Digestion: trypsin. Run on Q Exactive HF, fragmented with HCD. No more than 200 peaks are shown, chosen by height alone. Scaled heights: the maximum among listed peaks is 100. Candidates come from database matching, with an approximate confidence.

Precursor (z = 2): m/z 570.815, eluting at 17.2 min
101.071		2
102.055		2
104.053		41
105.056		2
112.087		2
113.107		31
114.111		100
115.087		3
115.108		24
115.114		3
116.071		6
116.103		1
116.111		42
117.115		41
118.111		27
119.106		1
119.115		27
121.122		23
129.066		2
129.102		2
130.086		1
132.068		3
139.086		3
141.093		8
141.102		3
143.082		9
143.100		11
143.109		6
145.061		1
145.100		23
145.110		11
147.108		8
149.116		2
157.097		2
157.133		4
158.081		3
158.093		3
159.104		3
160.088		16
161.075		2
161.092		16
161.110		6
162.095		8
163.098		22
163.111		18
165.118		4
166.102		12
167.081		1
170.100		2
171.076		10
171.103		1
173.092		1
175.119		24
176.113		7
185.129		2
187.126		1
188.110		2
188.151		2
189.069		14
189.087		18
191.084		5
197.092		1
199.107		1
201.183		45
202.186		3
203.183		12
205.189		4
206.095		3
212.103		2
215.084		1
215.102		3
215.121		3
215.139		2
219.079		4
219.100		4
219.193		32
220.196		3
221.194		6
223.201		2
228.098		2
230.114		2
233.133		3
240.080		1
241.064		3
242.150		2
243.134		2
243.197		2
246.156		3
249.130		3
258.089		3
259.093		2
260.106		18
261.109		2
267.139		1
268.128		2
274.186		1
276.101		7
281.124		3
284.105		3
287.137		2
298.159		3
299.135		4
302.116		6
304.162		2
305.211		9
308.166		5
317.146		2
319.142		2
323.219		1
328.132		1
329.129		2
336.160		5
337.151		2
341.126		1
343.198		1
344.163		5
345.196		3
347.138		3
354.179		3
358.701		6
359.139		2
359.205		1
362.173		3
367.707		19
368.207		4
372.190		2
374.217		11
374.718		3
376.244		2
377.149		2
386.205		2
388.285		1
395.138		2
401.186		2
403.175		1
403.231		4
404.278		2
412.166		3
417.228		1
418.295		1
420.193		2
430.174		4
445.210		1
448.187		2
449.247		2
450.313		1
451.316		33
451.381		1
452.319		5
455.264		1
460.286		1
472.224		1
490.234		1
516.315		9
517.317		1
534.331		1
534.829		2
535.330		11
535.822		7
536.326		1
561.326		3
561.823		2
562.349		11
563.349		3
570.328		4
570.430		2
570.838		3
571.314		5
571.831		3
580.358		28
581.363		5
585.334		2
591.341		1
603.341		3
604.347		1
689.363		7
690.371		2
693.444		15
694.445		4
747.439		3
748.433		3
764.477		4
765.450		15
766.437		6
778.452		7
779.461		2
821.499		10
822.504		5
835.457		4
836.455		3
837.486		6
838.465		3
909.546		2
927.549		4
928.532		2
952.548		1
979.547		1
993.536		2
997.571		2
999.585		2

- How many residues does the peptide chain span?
  Length: 8 residues.

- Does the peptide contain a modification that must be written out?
  Yes, an iTRAQ 8-plex tag on K8.

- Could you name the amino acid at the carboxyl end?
  K, lysine.

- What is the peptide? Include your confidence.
  TSMGAIEK(itraq8) [near certain, 99%]

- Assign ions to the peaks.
  451.316 y1 +K(itraq8); 580.358 y2 +E; 693.444 y3 +I; 764.477 y4 +A; 821.499 y5 +G; 952.548 y6 +M; 189.087 b2 +TS; 377.149 b4 +MG; 448.187 b5 +A; 562.349 y2-H2O; 171.076 b2-H2O; 302.116 b3-H2O; 359.139 b4-H2O; 430.174 b5-H2O; 242.150 internal GAI; 258.089 internal SMG-H2O; 260.106 internal MGA; 276.101 internal SMG; 347.138 internal SMGA; 102.055 Imm-E; 104.053 Imm-M; 305.211 intact tag; 113.107 reporter ion; 114.111 reporter ion; 115.108 reporter ion; 115.114 reporter ion; 116.103 reporter ion; 116.111 reporter ion; 117.115 reporter ion; 118.111 reporter ion; 119.106 reporter ion; 119.115 reporter ion; 121.122 reporter ion; 105.056 Imm-M iso1; 261.109 internal MGA iso1; 452.319 y1 iso1; 563.349 y2-H2O iso1; 581.363 y2 iso1; 694.445 y3 iso1; 822.504 y5 iso1

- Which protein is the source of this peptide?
  Ribosome-recycling factor (frr, B0JKT7), residues 70 to 77.